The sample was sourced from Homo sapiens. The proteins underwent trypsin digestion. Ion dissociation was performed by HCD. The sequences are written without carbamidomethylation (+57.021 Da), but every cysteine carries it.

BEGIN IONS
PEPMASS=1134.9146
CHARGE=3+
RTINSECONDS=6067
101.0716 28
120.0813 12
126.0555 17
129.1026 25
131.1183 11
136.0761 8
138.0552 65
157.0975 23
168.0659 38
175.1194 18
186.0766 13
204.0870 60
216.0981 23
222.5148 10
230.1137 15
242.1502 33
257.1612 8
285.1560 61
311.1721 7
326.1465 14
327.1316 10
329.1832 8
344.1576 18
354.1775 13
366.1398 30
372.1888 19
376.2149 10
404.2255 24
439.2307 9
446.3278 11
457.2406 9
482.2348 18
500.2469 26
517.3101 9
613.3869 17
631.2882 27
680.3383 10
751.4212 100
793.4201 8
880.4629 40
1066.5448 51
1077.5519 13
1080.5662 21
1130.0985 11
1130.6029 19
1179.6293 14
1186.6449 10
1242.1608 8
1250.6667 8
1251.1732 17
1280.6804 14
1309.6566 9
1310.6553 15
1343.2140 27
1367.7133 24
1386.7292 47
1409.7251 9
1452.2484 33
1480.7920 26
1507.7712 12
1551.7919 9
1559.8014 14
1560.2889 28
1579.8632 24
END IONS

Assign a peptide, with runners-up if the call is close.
{"(+43.01)-LQSQMSGQQLVEQSHVVLSTLWEPHITQR": "99%"}

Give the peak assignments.
immonium Q at 101.0716, a1 at 129.1026, b1 at 157.0975, y1 at 175.1194, int. QS at 216.0981, int. TQ at 230.1137, int. QL at 242.1502, a2 at 257.1612, b2 at 285.1560, int. QSQ-H2O at 326.1465, int. QSQ at 344.1576, b3-H2O at 354.1775, b3 at 372.1888, y6 2+ at 376.2149, y3 at 404.2255, b4-H2O at 482.2348, b4 at 500.2469, y4 at 517.3101, b5 at 631.2882, y6 at 751.4212, y7 at 880.4629, y8 at 1066.5448, y18 2+ at 1080.5662, y19 2+ at 1130.0985, y19 2+ iso1 at 1130.6029, y9 at 1179.6293, y20 2+ at 1186.6449, y21-NH3 2+ at 1242.1608, y21 2+ at 1250.6667, y21 2+ iso1 at 1251.1732, y10 at 1280.6804, y23 2+ at 1343.2140, y11 at 1367.7133, y24 2+ at 1386.7292, y25 2+ at 1452.2484, y12 at 1480.7920, y26-NH3 2+ at 1507.7712, y27 2+ at 1559.8014, y13 at 1579.8632

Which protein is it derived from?
Bifunctional coenzyme A synthase (COASY, Q13057), residues 515 to 543.

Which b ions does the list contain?
b1, b2, b3, b4 and b5.

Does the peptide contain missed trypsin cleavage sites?
No missed cleavages.

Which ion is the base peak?
m/z 751.4212 is y6: the last 6 residues (PHITQR), charge 1+.